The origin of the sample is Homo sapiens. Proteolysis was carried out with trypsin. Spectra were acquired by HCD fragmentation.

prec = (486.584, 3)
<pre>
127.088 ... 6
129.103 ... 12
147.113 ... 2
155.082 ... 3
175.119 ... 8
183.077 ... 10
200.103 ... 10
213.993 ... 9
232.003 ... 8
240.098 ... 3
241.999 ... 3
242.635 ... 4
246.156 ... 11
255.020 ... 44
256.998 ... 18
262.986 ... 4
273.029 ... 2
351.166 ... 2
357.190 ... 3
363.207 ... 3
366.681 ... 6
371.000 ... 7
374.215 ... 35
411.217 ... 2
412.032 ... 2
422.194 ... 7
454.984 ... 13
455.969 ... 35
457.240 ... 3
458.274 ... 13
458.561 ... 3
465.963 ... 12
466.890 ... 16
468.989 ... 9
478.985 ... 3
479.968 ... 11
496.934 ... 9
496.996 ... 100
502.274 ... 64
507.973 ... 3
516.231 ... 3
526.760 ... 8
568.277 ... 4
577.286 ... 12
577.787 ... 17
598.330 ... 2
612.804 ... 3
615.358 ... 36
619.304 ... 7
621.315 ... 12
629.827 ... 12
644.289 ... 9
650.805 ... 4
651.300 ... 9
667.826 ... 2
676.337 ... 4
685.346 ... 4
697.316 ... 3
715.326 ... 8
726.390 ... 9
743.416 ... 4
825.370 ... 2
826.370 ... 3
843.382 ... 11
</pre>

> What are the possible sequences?
#1 AQKEEEQLQQAR (99%)

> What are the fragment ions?
175.119	y1
183.077	b2-NH3
200.103	b2
246.156	y2
357.190	y3-NH3
374.215	y3
422.194	b7^2
457.240	b4
502.274	y4
516.231	internal KEEE
568.277	b5-H2O
598.330	y5-NH3
615.358	y5
621.315	y10-NH3^2
629.827	y10^2
685.346	y11-NH3^2
697.316	b6-H2O
715.326	b6
726.390	y6-NH3
743.416	y6
825.370	b7-H2O
843.382	b7

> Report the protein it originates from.
Coiled-coil domain-containing protein 185 (CCDC185, Q8N715), residues 478 to 489.

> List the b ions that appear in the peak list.
b2, b4, b6 and b7.

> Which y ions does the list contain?
y1, y2, y3, y4, y5, y6 and y10.

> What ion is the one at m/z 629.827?
At m/z 629.827 the ion is y10^2, which denotes the last 10 residues (KEEEQLQQAR), charge 2+.